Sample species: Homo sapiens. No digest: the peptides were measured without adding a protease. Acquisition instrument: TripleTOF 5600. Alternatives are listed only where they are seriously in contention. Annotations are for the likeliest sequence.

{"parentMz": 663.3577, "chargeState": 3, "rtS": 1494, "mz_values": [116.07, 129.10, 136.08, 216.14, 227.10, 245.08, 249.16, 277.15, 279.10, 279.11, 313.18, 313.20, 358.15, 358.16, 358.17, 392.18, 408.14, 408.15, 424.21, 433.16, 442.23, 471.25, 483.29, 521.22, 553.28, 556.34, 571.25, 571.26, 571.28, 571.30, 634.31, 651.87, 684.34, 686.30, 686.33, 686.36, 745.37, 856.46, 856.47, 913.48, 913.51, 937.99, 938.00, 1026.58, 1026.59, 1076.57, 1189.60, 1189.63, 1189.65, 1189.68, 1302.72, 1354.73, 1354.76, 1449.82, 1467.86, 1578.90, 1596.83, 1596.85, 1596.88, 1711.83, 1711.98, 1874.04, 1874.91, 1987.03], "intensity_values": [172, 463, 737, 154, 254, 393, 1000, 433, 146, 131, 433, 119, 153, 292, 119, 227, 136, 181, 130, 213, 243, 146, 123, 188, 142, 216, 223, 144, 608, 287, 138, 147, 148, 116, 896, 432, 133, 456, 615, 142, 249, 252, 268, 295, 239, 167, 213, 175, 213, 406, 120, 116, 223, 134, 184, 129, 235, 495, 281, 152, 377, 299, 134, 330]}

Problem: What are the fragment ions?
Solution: 686.33 = y6+, 1026.58 = y9+, 1354.76 = y12+, 1467.86 = y13+, 1596.88 = y14+, 856.46 = y15++, 937.99 = y16++, 277.15 = b2+, 392.18 = b3+, 521.22 = b4+, 634.31 = b5+, 1189.65 = b10+, 1302.72 = b11+, 651.87 = b11++, 227.10 = y2-H2O+, 571.26 = y5-H2O+, 1449.82 = y13-H2O+, 1578.90 = y14-H2O+, 249.16 = a2+, 358.16 = int DEI, 408.14 = int YDE, 442.23 = int PSKE, 471.25 = int DEIL, 136.08 = imm Y

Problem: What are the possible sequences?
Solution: IYDEILQSKVLPSKEEP [secure]

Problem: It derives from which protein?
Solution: SLAM family member 5 (CD84, Q9UIB8), residues 295 to 311.

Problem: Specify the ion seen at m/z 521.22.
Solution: At m/z 521.22 the ion is b4+, which denotes the first 4 residues (IYDE), charge 1+.